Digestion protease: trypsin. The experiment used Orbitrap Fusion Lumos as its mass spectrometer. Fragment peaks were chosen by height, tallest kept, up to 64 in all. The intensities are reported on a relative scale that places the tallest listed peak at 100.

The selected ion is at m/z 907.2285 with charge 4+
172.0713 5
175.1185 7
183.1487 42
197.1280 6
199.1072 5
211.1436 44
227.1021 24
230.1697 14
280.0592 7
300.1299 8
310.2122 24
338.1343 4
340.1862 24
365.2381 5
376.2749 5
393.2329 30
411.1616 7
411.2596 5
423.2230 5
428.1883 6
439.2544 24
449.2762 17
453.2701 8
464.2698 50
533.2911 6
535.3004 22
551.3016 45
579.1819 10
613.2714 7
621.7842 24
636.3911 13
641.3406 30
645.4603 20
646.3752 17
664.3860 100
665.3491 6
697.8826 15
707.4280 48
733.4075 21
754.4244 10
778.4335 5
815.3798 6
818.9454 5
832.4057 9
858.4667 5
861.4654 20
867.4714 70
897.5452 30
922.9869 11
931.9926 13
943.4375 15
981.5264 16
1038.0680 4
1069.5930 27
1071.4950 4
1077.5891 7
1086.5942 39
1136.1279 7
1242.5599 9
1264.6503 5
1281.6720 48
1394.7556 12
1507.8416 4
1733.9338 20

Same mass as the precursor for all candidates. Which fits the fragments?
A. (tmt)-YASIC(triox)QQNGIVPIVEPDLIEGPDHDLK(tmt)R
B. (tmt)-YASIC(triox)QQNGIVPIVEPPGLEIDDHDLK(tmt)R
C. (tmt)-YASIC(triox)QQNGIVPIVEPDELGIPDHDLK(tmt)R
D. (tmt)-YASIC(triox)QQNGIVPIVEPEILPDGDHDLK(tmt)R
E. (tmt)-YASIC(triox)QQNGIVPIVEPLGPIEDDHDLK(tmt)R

D, namely (tmt)-YASIC(triox)QQNGIVPIVEPEILPDGDHDLK(tmt)R. Matched fragment ions of the b and y series: 20 for A, 20 for B, 20 for C, 28 for D and 20 for E.

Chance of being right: 0.90
Ion assignments: b4 = 664.3860, y13++ = 867.4714, b2 = 464.2698, y9 = 1281.6720, b3 = 551.3016, internal PI = 211.1436, internal PI-CO = 183.1487, y17++ = 1086.5942, y5 = 897.5452, y9++ = 641.3406, b1 = 393.2329, y7 = 1069.5930, internal PEI = 340.1862, internal EP = 227.1021, internal IVP = 310.2122, internal PIVE = 439.2544, y7++ = 535.3004, y3 = 645.4603, y13 = 1733.9338, y5++ = 449.2762, b4-H2O = 646.3752, y15++ = 981.5264, b6 = 943.4375, y10++ = 697.8826, tag ion = 230.1697, y14++ = 931.9926, a4 = 636.3911, y10 = 1394.7556, y14-H2O++ = 922.9869, y11++ = 754.4244, b9 = 1242.5599, internal PEIL = 453.2701, internal QNG = 300.1299, internal C(triox)Q = 280.0592, y18++ = 1136.1279, y1 = 175.1185, y17-H2O++ = 1077.5891, b3-H2O = 533.2911, internal PIVEPE = 665.3491, internal QQNG = 428.1883, b5 = 815.3798, internal VP = 197.1280, internal NG = 172.0713, y9-NH3 = 1264.6503, y13-H2O++ = 858.4667, y12++ = 818.9454, internal EP-CO = 199.1072, a1 = 365.2381, y16++ = 1038.0680, b7 = 1071.4950, y11 = 1507.8416